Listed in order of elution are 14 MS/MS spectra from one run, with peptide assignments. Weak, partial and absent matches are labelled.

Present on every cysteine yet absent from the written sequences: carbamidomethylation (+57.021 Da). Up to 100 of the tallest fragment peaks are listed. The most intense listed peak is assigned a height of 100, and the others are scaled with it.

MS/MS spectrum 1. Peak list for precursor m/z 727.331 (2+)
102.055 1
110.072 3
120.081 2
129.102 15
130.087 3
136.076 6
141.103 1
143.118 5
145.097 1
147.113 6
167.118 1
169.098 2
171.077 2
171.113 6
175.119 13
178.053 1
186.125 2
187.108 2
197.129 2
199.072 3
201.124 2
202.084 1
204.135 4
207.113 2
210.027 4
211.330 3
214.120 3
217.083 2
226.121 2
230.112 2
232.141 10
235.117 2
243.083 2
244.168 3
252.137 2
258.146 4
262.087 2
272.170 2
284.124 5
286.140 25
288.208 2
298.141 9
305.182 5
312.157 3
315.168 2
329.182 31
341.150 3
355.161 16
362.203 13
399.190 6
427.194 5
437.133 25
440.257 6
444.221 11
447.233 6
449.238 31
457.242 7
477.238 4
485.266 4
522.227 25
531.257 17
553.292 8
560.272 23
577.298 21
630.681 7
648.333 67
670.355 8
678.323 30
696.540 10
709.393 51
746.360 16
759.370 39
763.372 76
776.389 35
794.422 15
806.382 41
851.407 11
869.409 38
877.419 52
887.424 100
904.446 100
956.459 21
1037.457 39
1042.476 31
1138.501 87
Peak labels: y1 +R 175.12, y2 +G 232.14, y4 +PD 444.22, y5 +S 531.26, y6 +F 678.32, y7 +Q 806.38, y8 +A 877.42, y9 +C 1037.46, y10 +T 1138.50, b2 +ES 217.08, y4-NH3 427.19, b2-H2O 199.07, b3-H2O 298.14, b4-H2O 399.19, a1 102.06, Imm-F 120.08
Likeliest peptide: ESVTCAQFSPDGR 90%

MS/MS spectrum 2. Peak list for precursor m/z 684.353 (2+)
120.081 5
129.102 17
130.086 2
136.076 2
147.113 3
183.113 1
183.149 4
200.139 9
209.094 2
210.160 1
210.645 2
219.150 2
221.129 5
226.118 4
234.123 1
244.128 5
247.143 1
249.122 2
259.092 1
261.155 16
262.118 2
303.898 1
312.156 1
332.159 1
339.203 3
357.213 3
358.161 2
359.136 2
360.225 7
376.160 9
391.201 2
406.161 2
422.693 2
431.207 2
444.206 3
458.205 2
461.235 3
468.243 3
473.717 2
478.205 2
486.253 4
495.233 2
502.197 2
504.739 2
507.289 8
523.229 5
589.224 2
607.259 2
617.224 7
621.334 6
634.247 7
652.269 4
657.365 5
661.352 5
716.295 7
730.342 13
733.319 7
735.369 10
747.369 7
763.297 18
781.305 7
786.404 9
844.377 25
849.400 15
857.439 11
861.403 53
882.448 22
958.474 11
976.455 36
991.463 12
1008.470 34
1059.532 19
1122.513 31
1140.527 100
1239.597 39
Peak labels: y1 +K 147.11, y2 +N 261.16, y3 +V 360.23, y12 1239.60, b4 444.21, b10 1008.47, b10(2+) 504.74, y1-H2O 129.10, y1-NH3 130.09, y2-NH3 244.13, b10-NH3 991.46
Likeliest peptide: KGEENHGGAKVNK 40%

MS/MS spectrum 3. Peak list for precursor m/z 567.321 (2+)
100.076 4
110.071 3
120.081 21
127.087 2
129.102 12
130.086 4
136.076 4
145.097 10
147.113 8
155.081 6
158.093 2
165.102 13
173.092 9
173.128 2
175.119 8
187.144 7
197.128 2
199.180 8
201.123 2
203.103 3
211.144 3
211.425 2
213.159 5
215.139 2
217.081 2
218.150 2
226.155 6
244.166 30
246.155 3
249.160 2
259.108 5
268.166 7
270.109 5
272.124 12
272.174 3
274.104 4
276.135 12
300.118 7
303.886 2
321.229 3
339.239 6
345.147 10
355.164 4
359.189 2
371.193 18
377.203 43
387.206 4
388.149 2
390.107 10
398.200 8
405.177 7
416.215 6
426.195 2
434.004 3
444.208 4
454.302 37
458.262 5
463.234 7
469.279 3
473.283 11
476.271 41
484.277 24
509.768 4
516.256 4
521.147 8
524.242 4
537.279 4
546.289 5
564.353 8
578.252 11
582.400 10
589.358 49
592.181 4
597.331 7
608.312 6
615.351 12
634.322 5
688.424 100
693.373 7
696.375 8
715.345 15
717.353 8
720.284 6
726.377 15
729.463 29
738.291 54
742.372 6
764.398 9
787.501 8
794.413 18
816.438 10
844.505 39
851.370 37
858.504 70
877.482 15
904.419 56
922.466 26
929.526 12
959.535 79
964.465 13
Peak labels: y1 +K 147.11, y2 +P 244.17, y4 +PL 454.30, y5 +K 582.40, y6 +F 729.46, y7 +E 858.50, b2 +FQ 276.14, b3 +E 405.18, y1-H2O 129.10, y1-NH3 130.09, y2-H2O 226.16, y3-H2O 339.24, b2-NH3 259.11, b3-NH3 388.15, Imm-F 120.08
Likeliest peptide: FQEFKPLPK 90%

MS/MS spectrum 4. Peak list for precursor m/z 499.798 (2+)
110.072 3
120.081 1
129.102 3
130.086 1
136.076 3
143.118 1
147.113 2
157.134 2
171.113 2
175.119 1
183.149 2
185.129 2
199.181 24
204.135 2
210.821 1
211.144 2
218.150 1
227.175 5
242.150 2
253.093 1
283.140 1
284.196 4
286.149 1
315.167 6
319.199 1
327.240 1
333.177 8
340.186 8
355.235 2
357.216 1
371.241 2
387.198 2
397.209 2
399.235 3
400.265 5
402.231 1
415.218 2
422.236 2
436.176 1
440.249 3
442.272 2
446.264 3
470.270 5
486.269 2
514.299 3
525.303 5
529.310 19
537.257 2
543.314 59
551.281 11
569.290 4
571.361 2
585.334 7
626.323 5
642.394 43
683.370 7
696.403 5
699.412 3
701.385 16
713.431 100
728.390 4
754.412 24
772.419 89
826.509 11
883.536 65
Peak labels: y1 +K 147.11, y2 +A 218.15, y7 701.39, y8 +A 772.42, b2 +II 227.18, b4 +AG 355.24, b5 +S 442.27, y1-H2O 129.10, y1-NH3 130.09, y7-H2O 683.37, y8-H2O 754.41, a2 199.18, a4 327.24, internal IAG 242.15, internal LEP 340.19
Likeliest peptide: IIAGSLEPAK 80%

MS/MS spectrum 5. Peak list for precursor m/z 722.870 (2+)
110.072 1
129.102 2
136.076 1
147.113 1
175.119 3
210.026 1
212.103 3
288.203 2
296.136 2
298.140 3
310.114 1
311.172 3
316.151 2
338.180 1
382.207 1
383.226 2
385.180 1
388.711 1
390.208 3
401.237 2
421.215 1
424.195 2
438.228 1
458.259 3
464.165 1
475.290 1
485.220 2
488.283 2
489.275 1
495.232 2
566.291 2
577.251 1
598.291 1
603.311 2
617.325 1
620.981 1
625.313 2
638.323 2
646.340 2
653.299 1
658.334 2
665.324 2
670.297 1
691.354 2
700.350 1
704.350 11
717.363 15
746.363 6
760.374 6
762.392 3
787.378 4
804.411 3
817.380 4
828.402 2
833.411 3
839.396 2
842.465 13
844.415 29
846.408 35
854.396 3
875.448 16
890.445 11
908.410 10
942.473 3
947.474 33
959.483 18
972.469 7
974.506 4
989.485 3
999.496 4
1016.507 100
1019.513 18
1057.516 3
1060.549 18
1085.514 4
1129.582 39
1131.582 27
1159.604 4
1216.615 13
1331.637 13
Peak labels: y1 +R 175.12, y6 691.35, y7 +A 762.39, y8 +A 833.41, y9 +G 890.45, y10 +G 947.47, y11 +L 1060.55, y12 +A 1131.58, y12(2+) 566.29, b6 385.18, b5-H2O 296.14, b10-H2O 665.32
Likeliest peptide: GGAGAALGGAATNVMAR 90%

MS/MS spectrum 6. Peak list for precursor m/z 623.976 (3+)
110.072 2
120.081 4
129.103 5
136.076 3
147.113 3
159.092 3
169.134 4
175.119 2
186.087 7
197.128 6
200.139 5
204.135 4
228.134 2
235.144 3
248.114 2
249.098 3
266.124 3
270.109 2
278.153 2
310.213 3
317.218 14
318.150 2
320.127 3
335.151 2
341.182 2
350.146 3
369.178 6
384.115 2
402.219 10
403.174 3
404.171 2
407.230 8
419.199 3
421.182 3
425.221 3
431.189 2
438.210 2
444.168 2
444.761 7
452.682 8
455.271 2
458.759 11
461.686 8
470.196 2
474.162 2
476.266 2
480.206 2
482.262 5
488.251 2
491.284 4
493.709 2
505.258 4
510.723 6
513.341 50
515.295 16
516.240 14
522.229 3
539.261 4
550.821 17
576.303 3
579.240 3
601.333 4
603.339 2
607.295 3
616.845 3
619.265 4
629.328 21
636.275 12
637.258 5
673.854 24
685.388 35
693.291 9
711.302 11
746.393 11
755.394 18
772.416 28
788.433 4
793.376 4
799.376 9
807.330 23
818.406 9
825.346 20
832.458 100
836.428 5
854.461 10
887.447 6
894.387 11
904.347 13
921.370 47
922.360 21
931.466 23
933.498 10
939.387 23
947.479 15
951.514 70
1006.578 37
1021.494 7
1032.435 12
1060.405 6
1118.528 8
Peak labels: -
Likeliest peptide: not identified

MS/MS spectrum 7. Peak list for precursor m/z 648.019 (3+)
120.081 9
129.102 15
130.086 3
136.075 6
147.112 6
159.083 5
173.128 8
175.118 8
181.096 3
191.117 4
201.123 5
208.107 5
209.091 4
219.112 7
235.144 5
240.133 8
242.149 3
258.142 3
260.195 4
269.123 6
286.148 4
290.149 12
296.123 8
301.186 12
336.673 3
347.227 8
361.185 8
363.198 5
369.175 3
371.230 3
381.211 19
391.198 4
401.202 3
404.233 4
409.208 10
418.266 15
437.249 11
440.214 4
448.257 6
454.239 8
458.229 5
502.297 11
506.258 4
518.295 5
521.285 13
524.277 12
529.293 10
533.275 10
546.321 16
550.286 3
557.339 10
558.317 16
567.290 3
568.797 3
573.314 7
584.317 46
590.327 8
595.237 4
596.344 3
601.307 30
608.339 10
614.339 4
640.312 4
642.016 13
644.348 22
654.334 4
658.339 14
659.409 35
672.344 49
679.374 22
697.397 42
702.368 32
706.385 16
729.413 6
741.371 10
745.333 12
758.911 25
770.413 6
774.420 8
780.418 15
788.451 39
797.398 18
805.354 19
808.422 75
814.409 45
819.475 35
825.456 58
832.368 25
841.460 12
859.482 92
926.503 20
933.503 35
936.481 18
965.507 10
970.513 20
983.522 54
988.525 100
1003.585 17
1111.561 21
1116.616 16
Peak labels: -
Likeliest peptide: no reliable match

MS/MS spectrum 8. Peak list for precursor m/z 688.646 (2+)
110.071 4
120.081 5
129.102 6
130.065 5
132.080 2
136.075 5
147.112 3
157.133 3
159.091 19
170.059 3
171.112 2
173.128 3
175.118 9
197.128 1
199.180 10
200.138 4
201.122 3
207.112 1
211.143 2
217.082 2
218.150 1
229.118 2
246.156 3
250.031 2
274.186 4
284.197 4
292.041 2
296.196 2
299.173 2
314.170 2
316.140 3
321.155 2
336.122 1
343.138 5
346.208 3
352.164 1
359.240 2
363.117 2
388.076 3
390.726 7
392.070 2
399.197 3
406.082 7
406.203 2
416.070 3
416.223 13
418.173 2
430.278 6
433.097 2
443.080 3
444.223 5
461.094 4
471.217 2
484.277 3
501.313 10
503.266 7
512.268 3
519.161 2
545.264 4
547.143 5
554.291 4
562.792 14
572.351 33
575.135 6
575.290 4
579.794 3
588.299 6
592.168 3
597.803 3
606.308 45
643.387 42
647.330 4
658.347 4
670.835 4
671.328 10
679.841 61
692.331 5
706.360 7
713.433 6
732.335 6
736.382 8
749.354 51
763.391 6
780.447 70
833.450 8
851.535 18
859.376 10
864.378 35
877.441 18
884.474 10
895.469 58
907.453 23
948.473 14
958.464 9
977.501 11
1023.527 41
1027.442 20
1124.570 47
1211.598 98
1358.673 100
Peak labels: -
Likeliest peptide: unassigned

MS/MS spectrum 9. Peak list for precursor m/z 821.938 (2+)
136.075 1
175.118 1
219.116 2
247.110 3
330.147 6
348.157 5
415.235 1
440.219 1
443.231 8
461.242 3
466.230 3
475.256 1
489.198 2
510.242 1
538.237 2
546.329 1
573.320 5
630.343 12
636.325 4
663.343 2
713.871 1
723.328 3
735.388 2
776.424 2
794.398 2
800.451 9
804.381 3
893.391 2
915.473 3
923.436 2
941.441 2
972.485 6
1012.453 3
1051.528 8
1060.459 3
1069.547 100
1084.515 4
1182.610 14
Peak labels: -
Likeliest peptide: no confident match

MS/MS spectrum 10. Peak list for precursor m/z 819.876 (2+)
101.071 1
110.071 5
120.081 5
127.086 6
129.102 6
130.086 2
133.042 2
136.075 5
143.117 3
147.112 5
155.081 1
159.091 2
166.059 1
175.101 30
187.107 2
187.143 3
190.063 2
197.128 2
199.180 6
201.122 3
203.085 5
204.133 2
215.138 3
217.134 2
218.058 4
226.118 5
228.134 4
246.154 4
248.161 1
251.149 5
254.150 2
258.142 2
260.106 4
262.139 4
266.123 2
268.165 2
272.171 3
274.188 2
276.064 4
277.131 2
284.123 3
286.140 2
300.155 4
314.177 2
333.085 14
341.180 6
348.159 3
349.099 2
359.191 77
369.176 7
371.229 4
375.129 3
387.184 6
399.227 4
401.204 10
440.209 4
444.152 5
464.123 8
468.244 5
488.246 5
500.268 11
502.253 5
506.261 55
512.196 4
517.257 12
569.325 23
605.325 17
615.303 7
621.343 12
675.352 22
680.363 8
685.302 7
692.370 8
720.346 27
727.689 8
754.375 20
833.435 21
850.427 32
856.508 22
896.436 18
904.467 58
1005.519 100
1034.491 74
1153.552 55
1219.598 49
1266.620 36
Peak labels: -
Likeliest peptide: not identified

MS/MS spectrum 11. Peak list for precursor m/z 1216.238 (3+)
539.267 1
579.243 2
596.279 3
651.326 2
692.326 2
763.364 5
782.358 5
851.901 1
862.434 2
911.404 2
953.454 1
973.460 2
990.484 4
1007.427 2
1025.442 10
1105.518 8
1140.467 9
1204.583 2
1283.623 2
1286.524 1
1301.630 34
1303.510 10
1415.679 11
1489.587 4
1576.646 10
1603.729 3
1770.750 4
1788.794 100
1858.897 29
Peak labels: -
Likeliest peptide: no peptide assigned

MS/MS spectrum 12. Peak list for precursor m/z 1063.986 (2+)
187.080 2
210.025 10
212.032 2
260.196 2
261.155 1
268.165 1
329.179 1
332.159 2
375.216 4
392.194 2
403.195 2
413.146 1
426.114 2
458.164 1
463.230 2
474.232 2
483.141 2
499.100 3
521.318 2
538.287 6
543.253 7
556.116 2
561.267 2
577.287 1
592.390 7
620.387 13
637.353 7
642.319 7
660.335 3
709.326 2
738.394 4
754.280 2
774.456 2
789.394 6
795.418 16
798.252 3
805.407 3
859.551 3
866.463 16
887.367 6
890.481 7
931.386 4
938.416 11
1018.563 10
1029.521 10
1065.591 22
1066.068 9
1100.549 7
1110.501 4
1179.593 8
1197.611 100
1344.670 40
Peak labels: -
Likeliest peptide: no confident match

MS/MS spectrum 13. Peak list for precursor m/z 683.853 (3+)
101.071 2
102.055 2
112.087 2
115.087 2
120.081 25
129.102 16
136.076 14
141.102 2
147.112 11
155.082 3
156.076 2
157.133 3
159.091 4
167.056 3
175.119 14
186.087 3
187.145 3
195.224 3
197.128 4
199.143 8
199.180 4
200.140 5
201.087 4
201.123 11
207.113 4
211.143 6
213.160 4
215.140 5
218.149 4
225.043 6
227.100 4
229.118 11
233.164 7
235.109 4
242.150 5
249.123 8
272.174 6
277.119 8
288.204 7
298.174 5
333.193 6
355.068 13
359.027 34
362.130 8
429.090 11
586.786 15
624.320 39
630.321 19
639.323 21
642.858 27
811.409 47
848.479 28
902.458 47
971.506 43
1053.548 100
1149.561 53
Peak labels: -
Likeliest peptide: no peptide assigned

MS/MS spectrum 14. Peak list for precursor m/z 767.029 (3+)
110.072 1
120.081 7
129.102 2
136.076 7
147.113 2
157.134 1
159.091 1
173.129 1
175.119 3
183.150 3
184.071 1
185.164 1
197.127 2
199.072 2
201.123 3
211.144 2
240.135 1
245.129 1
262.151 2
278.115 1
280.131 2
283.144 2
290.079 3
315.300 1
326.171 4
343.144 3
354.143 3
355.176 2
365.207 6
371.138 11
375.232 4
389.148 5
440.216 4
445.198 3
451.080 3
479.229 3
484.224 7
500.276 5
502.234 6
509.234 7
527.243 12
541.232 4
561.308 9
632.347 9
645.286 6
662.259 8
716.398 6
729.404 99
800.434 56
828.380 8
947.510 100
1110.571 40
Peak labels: -
Likeliest peptide: no confident match

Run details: The sample derives from Polytomella sp. SAG 198.80. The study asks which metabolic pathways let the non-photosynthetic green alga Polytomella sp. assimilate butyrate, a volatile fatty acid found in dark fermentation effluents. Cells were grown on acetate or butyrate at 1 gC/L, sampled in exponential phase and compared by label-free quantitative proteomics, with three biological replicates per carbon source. The protease here was trypsin. Run on Q Exactive HF.